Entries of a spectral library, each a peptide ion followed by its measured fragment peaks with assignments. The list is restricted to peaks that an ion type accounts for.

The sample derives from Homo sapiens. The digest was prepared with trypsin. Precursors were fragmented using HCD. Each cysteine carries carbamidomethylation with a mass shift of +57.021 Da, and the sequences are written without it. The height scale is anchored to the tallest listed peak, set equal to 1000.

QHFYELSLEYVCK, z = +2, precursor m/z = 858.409
Peak: 129.103, Intensity: 115 y1-H2O;
Peak: 136.076, Intensity: 190 Y immonium;
Peak: 147.113, Intensity: 149 y1;
Peak: 248.114, Intensity: 352 b2-H2O;
Peak: 249.098, Intensity: 1000 b2-NH3;
Peak: 266.125, Intensity: 301 b2;
Peak: 307.144, Intensity: 664 y2;
Peak: 330.166, Intensity: 116 internal ELS;
Peak: 396.166, Intensity: 425 b3-NH3;
Peak: 406.210, Intensity: 221 y3;
Peak: 413.192, Intensity: 261 b3;
Peak: 559.227, Intensity: 150 b4-NH3;
Peak: 569.276, Intensity: 263 y4;
Peak: 687.288, Intensity: 101 b5-H2O;
Peak: 688.271, Intensity: 271 b5-NH3;
Peak: 698.314, Intensity: 172 y5;
Peak: 801.355, Intensity: 158 b6-NH3;
Peak: 811.399, Intensity: 130 y6;
Peak: 849.404, Intensity: 621 precursor-H2O²⁺;
Peak: 849.902, Intensity: 709 precursor-NH3²⁺;
Peak: 898.431, Intensity: 257 y7;
Peak: 1011.514, Intensity: 197 y8;
Peak: 1130.528, Intensity: 159 b9-NH3;
Peak: 1140.561, Intensity: 241 y9;
Peak: 1292.596, Intensity: 124 b10-H2O;
Peak: 1303.618, Intensity: 413 y10;
Peak: 1450.695, Intensity: 349 y11
Estimated probability: 99%

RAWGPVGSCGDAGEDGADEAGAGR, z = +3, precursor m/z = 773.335
Peak: 175.119, Intensity: 64 y1;
Peak: 187.071, Intensity: 63 internal DA;
Peak: 200.151, Intensity: 47 a2;
Peak: 228.146, Intensity: 72 b2;
Peak: 232.140, Intensity: 125 y2;
Peak: 244.092, Intensity: 77 internal GDA;
Peak: 245.077, Intensity: 80 internal ED;
Peak: 333.087, Intensity: 75 internal CGD;
Peak: 360.199, Intensity: 410 y4;
Peak: 414.225, Intensity: 302 b3;
Peak: 431.236, Intensity: 513 y5;
Peak: 471.247, Intensity: 357 b4;
Peak: 560.278, Intensity: 416 y6;
Peak: 572.251, Intensity: 91 b11²⁺;
Peak: 639.374, Intensity: 414 a6;
Peak: 667.369, Intensity: 932 b6;
Peak: 675.305, Intensity: 531 y7;
Peak: 724.390, Intensity: 364 b7;
Peak: 803.364, Intensity: 785 y9;
Peak: 811.419, Intensity: 294 b8;
Peak: 918.393, Intensity: 1000 y10;
Peak: 971.452, Intensity: 88 b9;
Peak: 1047.431, Intensity: 193 y11;
Peak: 1104.447, Intensity: 701 y12;
Peak: 1143.504, Intensity: 350 b11;
Peak: 1175.490, Intensity: 125 y13;
Peak: 1214.537, Intensity: 298 b12
Estimated probability: 99%